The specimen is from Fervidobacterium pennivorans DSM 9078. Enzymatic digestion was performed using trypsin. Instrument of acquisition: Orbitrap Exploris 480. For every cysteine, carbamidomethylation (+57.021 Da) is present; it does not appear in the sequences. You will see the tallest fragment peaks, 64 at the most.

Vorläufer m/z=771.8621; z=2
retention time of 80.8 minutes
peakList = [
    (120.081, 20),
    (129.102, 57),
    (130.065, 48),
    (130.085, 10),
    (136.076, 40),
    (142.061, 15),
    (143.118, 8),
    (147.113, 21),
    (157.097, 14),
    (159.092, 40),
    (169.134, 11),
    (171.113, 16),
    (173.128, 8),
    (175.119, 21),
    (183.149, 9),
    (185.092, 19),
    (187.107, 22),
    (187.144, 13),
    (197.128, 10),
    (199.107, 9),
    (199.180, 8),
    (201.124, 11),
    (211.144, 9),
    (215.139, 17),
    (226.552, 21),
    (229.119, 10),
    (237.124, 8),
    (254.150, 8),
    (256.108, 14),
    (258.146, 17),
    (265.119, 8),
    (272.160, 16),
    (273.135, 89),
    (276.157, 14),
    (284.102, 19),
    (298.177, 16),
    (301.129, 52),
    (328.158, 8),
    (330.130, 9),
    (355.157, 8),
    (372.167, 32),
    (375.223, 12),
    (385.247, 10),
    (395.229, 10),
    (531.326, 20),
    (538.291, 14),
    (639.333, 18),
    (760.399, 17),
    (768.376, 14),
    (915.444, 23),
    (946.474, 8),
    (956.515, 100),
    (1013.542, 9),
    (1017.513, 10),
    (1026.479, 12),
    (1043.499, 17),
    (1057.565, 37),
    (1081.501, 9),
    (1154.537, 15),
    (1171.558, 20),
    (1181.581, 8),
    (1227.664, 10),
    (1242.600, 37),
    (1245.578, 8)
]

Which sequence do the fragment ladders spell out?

Neutral mass 1541.710 Da (precursor m/z 771.8621, 2+).

y series (read from the C-terminus; start 19.018, water plus a proton):
y1 147.113: +128.095 = K
y2 276.157: +129.044 = E
y3 375.223: +99.066 = V
y4 538.291: +163.068 = Y
y5 639.333: +101.042 = T
y6 768.376: +129.043 = E
y7 915.444: +147.068 = F
y8 1043.499: +128.055 = Q
y9 1171.558: +128.059 = Q
y10 1242.600: +71.042 = A
Spacing between the final y ion and MH+: 300.12 = possibly H + Y, or N + W (order not shown)

b series from the N-terminal end, starting value H+ (1.007):
b2 301.129: +300.122 = possibly H + Y, or N + W (order not shown)
b3 372.167: +71.038 = A

These steps get as far as [gap 300.122]AQQFETYVEK, leaving the gaps open.

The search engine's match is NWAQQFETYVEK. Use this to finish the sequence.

300.122 Da is NW, whose residues add up to 300.122.
The whole peptide comes to 1541.715 Da, against 1541.710 measured.

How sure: very strong
What each peak is: imm(F) 120.081, y1-H2O 129.102, y1-NH3 130.085, imm(Y) 136.076, y1 147.113, imm(W) 159.092, internal VE-CO 201.124, internal VE 229.119, internal TY-CO 237.124, y2-H2O 258.146, internal TY 265.119, a2 273.135, y2 276.157, b2-NH3 284.102, b2 301.129, b3 372.167, y3 375.223, y4 538.291, y5 639.333, y6 768.376, y7 915.444, y8-NH3 1026.479, y8 1043.499, y9-NH3 1154.537, y9 1171.558, y10 1242.600